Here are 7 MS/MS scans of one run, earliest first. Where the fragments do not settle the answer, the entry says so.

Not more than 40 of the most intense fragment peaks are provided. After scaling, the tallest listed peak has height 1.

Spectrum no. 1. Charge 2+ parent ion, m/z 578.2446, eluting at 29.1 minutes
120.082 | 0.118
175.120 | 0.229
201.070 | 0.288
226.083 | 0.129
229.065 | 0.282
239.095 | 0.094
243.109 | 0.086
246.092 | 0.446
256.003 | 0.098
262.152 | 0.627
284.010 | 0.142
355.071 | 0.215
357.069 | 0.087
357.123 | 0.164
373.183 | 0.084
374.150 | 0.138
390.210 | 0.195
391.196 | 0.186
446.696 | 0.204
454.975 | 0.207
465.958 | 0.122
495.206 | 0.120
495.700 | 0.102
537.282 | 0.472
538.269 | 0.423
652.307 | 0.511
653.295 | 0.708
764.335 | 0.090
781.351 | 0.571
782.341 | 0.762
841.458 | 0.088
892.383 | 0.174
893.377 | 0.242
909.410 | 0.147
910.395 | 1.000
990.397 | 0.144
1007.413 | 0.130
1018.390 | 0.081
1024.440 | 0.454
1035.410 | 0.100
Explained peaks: 175.12 [y_1] | 262.15 [y_2] | 391.20 [y_3] | 538.27 [y_4] | 653.30 [y_5] | 782.34 [y_6] | 910.40 [y_7] | 1024.44 [y_8] | 246.09 [b_2] | 374.15 [b_3] | 373.18 [y_3-H2O] | 892.38 [y_7-H2O] | 893.38 [y_7-NH3] | 446.70 [y_7-H2O++] | 1007.41 [y_8-NH3] | 229.07 [b_2-NH3] | 357.12 [b_3-NH3] | 243.11 [int. NQ] | 120.08 [imm. F]
Putative peptide: MNQEDFQ(+0.98)SR 0.95
Organism: Homo sapiens | Order taken from the database: none

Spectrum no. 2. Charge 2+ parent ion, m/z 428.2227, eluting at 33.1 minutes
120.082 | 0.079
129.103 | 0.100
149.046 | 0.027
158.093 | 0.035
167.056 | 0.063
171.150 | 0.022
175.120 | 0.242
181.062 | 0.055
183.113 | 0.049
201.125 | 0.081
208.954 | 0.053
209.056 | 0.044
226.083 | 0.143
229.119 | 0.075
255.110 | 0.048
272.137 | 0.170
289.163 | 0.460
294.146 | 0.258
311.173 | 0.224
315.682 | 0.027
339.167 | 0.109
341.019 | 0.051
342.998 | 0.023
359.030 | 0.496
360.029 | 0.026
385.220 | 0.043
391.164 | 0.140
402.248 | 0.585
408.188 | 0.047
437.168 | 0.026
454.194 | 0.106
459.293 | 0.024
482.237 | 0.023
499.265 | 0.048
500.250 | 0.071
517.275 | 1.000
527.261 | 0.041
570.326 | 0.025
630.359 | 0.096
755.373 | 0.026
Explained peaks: 175.12 [y_1] | 289.16 [y_2] | 402.25 [y_3] | 517.28 [y_4] | 630.36 [y_5] | 315.68 [y_5++] | 226.08 [b_2] | 339.17 [b_3] | 454.19 [b_4] | 158.09 [y_1-NH3] | 272.14 [y_2-NH3] | 385.22 [y_3-NH3] | 499.27 [y_4-H2O] | 500.25 [y_4-NH3] | 209.06 [b_2-NH3] | 437.17 [b_4-NH3] | 311.17 [a_3] | 201.13 [int. ID-CO] | 229.12 [int. ID]
Putative peptide: (-17.03)-QNIDINR 0.95
Order taken from the database: Q1-N2

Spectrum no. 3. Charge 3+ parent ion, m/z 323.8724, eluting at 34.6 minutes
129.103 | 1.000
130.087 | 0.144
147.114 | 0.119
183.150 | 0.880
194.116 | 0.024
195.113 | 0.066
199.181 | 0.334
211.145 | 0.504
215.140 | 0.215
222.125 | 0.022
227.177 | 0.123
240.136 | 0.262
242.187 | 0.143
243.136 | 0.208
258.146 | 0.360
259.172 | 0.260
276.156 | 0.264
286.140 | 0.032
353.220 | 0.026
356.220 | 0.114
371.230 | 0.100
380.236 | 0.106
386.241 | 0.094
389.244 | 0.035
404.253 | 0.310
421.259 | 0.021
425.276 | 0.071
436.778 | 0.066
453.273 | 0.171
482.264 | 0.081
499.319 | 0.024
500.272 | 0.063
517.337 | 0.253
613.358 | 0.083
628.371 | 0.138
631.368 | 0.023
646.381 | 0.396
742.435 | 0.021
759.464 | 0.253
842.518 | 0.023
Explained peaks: 147.11 [y_1] | 276.16 [y_2] | 404.25 [y_3] | 517.34 [y_4] | 259.17 [y_4++] | 646.38 [y_5] | 759.46 [y_6] | 380.24 [y_6++] | 436.78 [y_7++] | 211.15 [b_2] | 453.27 [b_4] | 129.10 [y_1-H2O] | 130.09 [y_1-NH3] | 258.15 [y_2-H2O] | 386.24 [y_3-H2O] | 194.12 [y_3-NH3++] | 628.37 [y_5-H2O] | 742.44 [y_6-NH3] | 371.23 [y_6-H2O++] | 183.15 [a_2] | 425.28 [a_4] | 199.18 [int. IL-CO] | 215.14 [int. LE-CO] | 227.18 [int. IL] | 242.19 [int. LK] | 243.14 [int. LE] | 356.22 [int. ILE] | 500.27 [int. ELKE]
Putative peptide: PILELKEK 0.99
Organism: Homo sapiens | Order taken from the database: none

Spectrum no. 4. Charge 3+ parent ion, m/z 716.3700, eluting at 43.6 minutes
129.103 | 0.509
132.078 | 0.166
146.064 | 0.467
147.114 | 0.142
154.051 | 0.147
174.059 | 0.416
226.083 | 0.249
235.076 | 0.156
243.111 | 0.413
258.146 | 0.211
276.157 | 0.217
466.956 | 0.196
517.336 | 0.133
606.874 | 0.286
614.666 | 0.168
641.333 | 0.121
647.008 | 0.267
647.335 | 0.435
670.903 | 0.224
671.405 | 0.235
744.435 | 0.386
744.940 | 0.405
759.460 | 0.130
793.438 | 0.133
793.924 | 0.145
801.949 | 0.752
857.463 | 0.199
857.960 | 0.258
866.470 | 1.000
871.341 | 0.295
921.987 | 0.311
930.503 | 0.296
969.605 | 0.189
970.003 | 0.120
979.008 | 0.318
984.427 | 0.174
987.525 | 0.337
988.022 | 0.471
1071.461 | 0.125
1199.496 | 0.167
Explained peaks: 147.11 [y_1] | 276.16 [y_2] | 517.34 [y_4] | 759.46 [y_6] | 969.61 [y_8] | 606.87 [y_10++] | 670.90 [y_11++] | 744.44 [y_12++] | 801.95 [y_13++] | 866.47 [y_14++] | 930.50 [y_15++] | 987.53 [y_16++] | 174.06 [b_1] | 129.10 [y_1-H2O] | 258.15 [y_2-H2O] | 793.44 [y_13-NH3++] | 857.46 [y_14-H2O++] | 857.96 [y_14-NH3++] | 921.99 [y_15-NH3++] | 979.01 [y_16-NH3++] | 146.06 [a_1] | 243.11 [int. NQ] | 671.41 [y_11++ iso1] | 744.94 [y_12++ iso1] | 988.02 [y_16++ iso1]
Putative peptide: (+42.01)-MNQEDFQSRPILELKEK 0.99
Organism: Homo sapiens | Order taken from the database: S8-R9, P10-I11, L12-E13, L14-K15

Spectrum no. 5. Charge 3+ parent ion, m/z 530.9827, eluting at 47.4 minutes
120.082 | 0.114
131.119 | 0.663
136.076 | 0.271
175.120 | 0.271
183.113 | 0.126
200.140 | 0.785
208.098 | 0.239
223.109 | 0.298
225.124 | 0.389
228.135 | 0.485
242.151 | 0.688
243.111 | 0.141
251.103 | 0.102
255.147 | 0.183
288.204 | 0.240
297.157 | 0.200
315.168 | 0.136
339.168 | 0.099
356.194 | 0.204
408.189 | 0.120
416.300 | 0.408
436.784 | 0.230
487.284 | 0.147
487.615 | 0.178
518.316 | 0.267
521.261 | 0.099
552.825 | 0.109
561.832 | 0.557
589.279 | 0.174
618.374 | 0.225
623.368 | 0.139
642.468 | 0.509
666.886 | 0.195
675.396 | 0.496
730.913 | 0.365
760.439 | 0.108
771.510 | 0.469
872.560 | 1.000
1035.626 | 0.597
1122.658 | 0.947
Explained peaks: 175.12 [y_1] | 288.20 [y_2] | 416.30 [y_3] | 642.47 [y_5] | 771.51 [y_6] | 872.56 [y_7] | 436.78 [y_7++] | 1035.63 [y_8] | 518.32 [y_8++] | 1122.66 [y_9] | 561.83 [y_9++] | 618.37 [y_10++] | 675.40 [y_11++] | 242.15 [b_2] | 356.19 [b_3] | 200.14 [y_3-NH3++] | 552.83 [y_9-H2O++] | 666.89 [y_11-NH3++] | 730.91 [y_12-NH3++] | 225.12 [b_2-NH3] | 339.17 [b_3-NH3] | 223.11 [int. SY-CO] | 228.14 [int. NL] | 243.11 [int. QN] | 251.10 [int. SY] | 297.16 [int. NLS-H2O] | 315.17 [int. NLS] | 136.08 [imm. Y]
Putative peptide: LQNLSYTEILKIR 0.99
Organism: Homo sapiens | Order taken from the database: L1-Q2

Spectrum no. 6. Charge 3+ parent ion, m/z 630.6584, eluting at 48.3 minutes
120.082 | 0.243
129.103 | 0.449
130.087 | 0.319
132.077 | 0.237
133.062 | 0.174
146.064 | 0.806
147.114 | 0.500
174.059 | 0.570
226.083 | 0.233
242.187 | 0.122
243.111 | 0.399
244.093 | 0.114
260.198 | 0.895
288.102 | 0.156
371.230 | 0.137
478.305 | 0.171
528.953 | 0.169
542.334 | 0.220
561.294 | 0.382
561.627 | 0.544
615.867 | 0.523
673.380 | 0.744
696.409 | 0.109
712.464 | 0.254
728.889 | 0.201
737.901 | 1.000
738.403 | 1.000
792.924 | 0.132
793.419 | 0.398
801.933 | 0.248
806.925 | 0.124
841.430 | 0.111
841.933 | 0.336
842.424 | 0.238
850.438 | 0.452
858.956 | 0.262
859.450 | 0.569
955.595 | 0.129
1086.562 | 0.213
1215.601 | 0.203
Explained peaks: 147.11 [y_1] | 260.20 [y_2] | 712.46 [y_6] | 955.60 [y_8] | 478.31 [y_8++] | 542.33 [y_9++] | 615.87 [y_10++] | 673.38 [y_11++] | 737.90 [y_12++] | 801.93 [y_13++] | 858.96 [y_14++] | 174.06 [b_1] | 288.10 [b_2] | 129.10 [y_1-H2O] | 130.09 [y_1-NH3] | 242.19 [y_2-H2O] | 371.23 [y_3-H2O] | 792.92 [y_13-H2O++] | 793.42 [y_13-NH3++] | 850.44 [y_14-NH3++] | 146.06 [a_1] | 243.11 [int. NQ] | 120.08 [imm. F] | 738.40 [y_12++ iso1]
Putative peptide: (+42.01)-MNQEDFQSRPILELK 0.99
Organism: Homo sapiens | Order taken from the database: S8-R9, P10-E13

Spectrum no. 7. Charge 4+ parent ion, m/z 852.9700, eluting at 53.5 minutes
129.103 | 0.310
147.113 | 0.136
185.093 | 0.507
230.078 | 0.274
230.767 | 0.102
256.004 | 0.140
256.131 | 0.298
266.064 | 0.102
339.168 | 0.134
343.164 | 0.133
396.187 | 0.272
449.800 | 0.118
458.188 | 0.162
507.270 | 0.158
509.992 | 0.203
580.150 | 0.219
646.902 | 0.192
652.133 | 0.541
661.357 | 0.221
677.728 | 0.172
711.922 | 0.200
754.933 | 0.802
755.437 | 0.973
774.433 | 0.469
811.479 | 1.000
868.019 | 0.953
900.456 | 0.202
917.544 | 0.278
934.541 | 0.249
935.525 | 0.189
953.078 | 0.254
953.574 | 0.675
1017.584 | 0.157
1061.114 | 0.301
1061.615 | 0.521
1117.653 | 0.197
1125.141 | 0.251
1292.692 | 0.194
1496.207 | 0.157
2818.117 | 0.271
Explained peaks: 147.11 [y_1] | 646.90 [y_11++] | 754.93 [y_13++] | 811.48 [y_14++] | 868.02 [y_15++] | 917.54 [y_16++] | 953.08 [y_17++] | 1017.58 [y_18++] | 1061.11 [y_19++] | 1125.14 [y_20++] | 129.10 [y_1-H2O] | 1061.62 [y_9-NH3] | 900.46 [b_8-H2O] | 507.27 [b_9-H2O++] | 185.09 [int. SP] | 755.44 [y_13++ iso1]
Putative peptide: EFKPTDISLQ(+0.98)QSEAVILSETISPLRPQRPK 0.70; EFKPTDISLQQSEAVILSETISPLRPQRPK selected as M+1 0.15
Organism: Homo sapiens

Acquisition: The sample was taken from Homo sapiens. Peptides were produced with trypsin as the protease. The peptide ions were fragmented by HCD.